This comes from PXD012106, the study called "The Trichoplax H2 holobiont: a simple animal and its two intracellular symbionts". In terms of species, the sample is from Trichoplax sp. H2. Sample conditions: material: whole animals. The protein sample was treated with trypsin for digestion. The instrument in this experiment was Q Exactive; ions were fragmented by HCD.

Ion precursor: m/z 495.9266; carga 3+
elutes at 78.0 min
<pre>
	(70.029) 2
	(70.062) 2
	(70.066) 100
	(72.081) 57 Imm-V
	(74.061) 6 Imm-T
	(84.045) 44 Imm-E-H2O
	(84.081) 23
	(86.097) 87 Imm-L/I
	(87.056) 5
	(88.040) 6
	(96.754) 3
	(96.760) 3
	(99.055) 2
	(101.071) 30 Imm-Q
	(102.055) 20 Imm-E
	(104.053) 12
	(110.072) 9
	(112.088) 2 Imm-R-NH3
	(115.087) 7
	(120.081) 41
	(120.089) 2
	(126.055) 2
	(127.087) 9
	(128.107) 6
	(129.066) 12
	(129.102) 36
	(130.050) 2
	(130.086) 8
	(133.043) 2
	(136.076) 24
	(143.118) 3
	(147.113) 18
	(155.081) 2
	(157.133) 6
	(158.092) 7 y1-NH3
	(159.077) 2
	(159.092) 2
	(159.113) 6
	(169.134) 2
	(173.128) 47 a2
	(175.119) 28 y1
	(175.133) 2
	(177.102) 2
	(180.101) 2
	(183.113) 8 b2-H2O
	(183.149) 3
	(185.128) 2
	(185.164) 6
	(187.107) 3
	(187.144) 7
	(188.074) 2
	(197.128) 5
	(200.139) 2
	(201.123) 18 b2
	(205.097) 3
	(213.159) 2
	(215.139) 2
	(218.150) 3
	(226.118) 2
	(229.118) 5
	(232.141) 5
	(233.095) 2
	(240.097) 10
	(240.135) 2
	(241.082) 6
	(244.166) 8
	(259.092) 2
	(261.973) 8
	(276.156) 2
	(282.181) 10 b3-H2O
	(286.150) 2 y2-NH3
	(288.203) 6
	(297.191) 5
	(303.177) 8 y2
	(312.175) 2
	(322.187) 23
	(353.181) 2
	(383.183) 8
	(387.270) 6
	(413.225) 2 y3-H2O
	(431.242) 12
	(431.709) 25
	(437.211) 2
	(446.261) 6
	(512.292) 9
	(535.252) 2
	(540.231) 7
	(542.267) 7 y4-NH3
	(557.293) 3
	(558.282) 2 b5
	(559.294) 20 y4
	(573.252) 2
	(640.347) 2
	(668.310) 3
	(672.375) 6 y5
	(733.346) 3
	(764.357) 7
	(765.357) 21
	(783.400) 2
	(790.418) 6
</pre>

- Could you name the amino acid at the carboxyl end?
  Arginine, written R.

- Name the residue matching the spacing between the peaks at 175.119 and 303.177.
  A difference of 128.058 is observed; it matches glutamine (Q), residue mass 128.059.

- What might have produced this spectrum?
  VTVEEQQLQQQR [confident, 99%]

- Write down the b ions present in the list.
  b2 and b5.

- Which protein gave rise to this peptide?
  Mitochondrial import receptor subunit TOM22 homolog (TRIADDRAFT_53049, B3RN60, Trichoplax adhaerens), residues 91 to 102.

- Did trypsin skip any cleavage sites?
  None present.